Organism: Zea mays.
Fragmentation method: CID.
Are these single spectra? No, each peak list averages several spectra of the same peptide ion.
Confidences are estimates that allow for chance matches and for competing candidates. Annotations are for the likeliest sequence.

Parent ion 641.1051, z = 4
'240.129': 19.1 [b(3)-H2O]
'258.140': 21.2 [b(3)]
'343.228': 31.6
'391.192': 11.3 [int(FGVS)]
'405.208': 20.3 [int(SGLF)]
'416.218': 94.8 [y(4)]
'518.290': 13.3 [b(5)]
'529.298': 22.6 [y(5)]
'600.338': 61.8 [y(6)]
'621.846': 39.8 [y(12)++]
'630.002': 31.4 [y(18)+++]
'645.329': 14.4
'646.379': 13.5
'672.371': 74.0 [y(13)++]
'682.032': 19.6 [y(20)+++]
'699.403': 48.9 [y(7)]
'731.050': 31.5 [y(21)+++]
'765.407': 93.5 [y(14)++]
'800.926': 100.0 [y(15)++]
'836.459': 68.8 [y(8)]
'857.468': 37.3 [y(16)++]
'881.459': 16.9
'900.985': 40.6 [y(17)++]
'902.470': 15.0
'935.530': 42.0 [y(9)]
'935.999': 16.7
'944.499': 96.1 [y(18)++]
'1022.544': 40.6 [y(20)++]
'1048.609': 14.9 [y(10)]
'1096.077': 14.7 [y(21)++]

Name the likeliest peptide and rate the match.
LSGLFGVSSLAWTGHLVHVAIPGSR (prob. 99%)

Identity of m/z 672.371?
The identity of the m/z 672.371 peak is y(13)++: the last 13 residues (TGHLVHVAIPGSR), charge 2+.

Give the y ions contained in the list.
y4, y5, y6, y7, y8, y9, y10, y12, y13, y14, y15, y16, y17, y18, y20 and y21.

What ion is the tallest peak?
You are looking at y(15)++ at m/z 800.926, which corresponds to the last 15 residues (AWTGHLVHVAIPGSR), charge 2+.

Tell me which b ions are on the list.
b3 and b5.